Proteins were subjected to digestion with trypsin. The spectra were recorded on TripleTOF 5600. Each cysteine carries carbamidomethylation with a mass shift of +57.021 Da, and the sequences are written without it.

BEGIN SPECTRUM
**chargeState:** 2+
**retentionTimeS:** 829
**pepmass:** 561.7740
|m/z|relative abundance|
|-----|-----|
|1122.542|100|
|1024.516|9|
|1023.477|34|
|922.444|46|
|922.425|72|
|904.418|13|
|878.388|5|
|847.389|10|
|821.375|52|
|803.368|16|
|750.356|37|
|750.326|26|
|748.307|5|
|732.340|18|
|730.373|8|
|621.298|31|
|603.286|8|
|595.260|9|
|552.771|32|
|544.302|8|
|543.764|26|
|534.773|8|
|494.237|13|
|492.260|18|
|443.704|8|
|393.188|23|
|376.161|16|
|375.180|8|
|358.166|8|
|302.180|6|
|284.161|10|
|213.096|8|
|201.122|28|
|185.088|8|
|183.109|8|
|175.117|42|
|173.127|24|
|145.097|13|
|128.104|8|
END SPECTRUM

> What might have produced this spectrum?
VTTAEEVW(+31.99)R
Reliability: probable

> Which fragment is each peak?
precursor (1122.542) | y7 (922.425) | y6 (821.375) | y1 (175.117) | y5 (750.356) | y8 (1023.477) | precursor-H2O(2+) (552.771) | y4 (621.298) | b2 (201.122) | a2 (173.127) | y2 (393.188) | y3 (492.260) | y5-H2O (732.340) | y6-H2O (803.368) | y2-NH3 (376.161) | y7-H2O (904.418) | b3-H2O (284.161) | b7 (730.373) | y2-H2O (375.180) | y4-H2O (603.286)

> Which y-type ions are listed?
y1, y2, y3, y4, y5, y6, y7 and y8.